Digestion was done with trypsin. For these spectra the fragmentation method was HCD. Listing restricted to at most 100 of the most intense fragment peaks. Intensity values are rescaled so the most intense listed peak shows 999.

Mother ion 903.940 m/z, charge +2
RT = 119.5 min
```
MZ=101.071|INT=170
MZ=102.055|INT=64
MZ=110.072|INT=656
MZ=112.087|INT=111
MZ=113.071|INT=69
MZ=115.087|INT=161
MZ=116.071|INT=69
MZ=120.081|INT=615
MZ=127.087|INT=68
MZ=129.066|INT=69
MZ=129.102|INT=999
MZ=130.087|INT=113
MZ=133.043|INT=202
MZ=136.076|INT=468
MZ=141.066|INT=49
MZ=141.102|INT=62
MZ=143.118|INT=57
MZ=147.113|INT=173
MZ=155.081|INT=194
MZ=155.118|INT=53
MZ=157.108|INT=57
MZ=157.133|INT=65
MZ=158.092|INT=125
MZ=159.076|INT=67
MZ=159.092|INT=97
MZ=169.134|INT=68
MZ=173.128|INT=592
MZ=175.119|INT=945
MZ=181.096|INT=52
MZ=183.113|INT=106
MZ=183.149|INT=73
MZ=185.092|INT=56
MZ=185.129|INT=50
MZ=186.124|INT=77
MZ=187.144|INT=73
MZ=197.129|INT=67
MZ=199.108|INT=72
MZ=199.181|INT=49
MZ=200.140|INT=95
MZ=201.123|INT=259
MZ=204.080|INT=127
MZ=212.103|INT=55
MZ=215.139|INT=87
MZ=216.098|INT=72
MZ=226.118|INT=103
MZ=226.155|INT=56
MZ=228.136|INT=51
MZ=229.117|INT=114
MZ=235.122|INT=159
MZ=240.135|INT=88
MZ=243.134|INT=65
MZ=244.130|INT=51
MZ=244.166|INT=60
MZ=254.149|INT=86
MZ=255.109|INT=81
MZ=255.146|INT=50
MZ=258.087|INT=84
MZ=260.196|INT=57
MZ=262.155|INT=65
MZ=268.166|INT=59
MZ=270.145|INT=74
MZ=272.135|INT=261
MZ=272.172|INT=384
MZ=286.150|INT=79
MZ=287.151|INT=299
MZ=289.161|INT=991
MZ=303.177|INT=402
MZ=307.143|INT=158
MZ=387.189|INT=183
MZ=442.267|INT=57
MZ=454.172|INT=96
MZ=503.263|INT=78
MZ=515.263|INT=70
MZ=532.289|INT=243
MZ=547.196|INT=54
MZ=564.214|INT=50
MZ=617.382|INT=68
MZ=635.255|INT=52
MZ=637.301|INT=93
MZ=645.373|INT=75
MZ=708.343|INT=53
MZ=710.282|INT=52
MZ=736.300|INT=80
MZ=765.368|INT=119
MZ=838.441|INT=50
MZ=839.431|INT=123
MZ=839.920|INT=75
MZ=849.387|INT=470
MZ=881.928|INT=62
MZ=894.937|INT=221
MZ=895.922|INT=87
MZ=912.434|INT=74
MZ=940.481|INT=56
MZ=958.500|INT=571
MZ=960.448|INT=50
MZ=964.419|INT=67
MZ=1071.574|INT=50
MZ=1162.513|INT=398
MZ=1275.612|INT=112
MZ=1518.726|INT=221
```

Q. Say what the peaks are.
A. 175.12 = y1; 289.16 = y2; 564.21 = y4; 635.26 = y5; 736.30 = y6; 849.39 = y7; 964.42 = y8; 1162.51 = y10; 1275.61 = y11; 839.43 = y14++; 229.12 = b2; 532.29 = b4; 645.37 = b5; 958.50 = b8; 1071.57 = b9; 1518.73 = b13; 157.11 = y1-H2O; 158.09 = y1-NH3; 272.14 = y2-NH3; 547.20 = y4-NH3; 515.26 = b4-NH3; 940.48 = b8-H2O; 102.06 = a1; 201.12 = a2; 894.94 = precursor-H2O++; 112.09 = immonium R-NH3; 120.08 = immonium F; 133.04 = immonium C(cam)

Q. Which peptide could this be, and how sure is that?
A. EVFRLPTDLTAC[+57.0215]DNR
How sure: 0.99

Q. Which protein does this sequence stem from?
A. NudC domain-containing protein 1 (NUDCD1, Q96RS6), residues 100 to 114.

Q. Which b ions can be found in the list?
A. b2, b4, b5, b8, b9 and b13.